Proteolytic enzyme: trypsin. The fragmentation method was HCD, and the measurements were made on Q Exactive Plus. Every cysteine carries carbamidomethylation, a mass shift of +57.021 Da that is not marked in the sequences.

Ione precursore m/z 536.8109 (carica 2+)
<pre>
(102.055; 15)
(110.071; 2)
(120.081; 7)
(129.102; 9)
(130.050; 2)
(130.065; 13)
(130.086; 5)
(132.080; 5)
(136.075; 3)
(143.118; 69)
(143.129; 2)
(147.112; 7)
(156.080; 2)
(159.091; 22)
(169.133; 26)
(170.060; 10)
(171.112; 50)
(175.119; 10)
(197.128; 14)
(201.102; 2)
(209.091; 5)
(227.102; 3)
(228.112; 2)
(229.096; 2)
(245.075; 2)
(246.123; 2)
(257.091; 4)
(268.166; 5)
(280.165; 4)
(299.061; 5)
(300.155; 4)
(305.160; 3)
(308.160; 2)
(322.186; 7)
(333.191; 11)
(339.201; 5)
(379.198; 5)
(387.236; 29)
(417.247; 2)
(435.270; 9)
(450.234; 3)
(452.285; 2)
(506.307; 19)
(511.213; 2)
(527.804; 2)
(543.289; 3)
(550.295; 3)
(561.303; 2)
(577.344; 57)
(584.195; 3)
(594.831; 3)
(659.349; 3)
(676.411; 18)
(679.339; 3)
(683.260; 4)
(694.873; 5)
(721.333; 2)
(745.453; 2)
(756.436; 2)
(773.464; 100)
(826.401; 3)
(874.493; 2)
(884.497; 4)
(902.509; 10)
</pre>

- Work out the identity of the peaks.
  102.055 E immonium; 120.081 F immonium; 143.118 a2; 169.133 internal-PV-CO; 171.112 b2; 175.119 y1; 197.128 internal-PV; 209.091 internal-EP-H2O; 227.102 internal-EP; 268.166 internal-PVA; 300.155 b3; 305.160 y2-NH3; 322.186 y2; 339.201 internal-PVAA; 379.198 b4-H2O; 387.236 y7^2; 435.270 y3; 452.285 internal-PVAAI; 506.307 y4; 527.804 prec-H2O^2; 577.344 y5; 676.411 y6; 756.436 y7-NH3; 773.464 y7; 884.497 y8-H2O; 902.509 y8

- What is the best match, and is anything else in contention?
  GLEPVAAIFR
ID confidence: 99%

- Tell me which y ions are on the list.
  y1, y2, y3, y4, y5, y6, y7 and y8.

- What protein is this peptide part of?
  Cullin-1 (MARPO_0012s0104, A0A2R6XJA2), residues 300 to 309.